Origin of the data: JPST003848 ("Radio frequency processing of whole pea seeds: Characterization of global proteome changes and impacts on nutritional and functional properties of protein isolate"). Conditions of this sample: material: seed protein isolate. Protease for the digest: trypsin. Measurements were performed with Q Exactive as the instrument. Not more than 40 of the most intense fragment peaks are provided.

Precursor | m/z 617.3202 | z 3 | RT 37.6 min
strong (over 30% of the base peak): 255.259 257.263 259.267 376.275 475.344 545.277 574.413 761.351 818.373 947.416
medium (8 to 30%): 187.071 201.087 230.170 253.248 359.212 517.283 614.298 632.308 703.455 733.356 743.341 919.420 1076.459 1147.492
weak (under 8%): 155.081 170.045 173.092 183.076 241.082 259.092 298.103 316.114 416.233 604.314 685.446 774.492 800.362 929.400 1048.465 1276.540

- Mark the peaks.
  376.275 (y1) | 475.344 (y2) | 574.413 (y3) | 703.455 (y4) | 774.492 (y5) | 359.212 (b1) | 632.308 (b4) | 761.351 (b5) | 818.373 (b6) | 947.416 (b7) | 1076.459 (b8) | 1147.492 (b9) | 1276.540 (b10) | 685.446 (y4-18) | 614.298 (b4-18) | 743.341 (b5-18) | 800.362 (b6-18) | 929.400 (b7-18) | 604.314 (a4) | 733.356 (a5) | 919.420 (a7) | 1048.465 (a8) | 173.092 (internal EA-28) | 183.076 (internal EA-18) | 187.071 (internal EG) | 201.087 (internal EA) | 241.082 (internal EE-18) | 259.092 (internal EE) | 298.103 (internal EGE-18) | 316.114 (internal EGE) | 230.170 (whole tag)

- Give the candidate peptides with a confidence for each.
  [TMT6plex]-ESEGEGEEAEVVK[TMT6plex]
Est. probability: 99%

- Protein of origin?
  Cupin type-1 domain-containing protein (KIW84_032049, A0A9D4XTC5, Pisum sativum), residues 314 to 326.